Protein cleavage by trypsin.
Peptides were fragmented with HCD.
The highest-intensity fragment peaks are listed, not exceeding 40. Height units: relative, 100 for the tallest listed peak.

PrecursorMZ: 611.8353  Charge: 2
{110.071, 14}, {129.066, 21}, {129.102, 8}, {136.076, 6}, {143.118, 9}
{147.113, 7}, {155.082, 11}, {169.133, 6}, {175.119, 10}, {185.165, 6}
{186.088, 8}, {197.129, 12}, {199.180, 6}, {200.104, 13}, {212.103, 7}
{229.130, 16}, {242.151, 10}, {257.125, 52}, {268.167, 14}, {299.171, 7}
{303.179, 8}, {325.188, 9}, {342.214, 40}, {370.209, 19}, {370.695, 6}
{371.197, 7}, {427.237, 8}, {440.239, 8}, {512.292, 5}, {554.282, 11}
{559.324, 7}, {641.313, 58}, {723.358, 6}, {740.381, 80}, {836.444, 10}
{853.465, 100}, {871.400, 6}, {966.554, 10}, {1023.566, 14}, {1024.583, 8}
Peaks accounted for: 175.12 is y1, 303.18 is y3, 440.24 is y4, 554.28 is y5, 641.31 is y6, 740.38 is y7, 370.70 is y7²⁺, 853.47 is y8, 427.24 is y8²⁺, 966.55 is y9, 1023.57 is y10, 512.29 is y10²⁺, 129.07 is b2, 200.10 is b3, 257.13 is b4, 370.21 is b5, 229.13 is y2-NH3, 723.36 is y7-NH3, 836.44 is y8-NH3, 342.21 is a5, 242.15 is internal-AGI, 110.07 is immonium H
ID: GAAGIIVSNHGAR
Posterior probability: 0.99
Chemical formula: C51H87N19O16 | Matched intensity: 79% | Cleavages seen: 10 of 12 | Order not shown by the fragments: G1-A2, G11-A12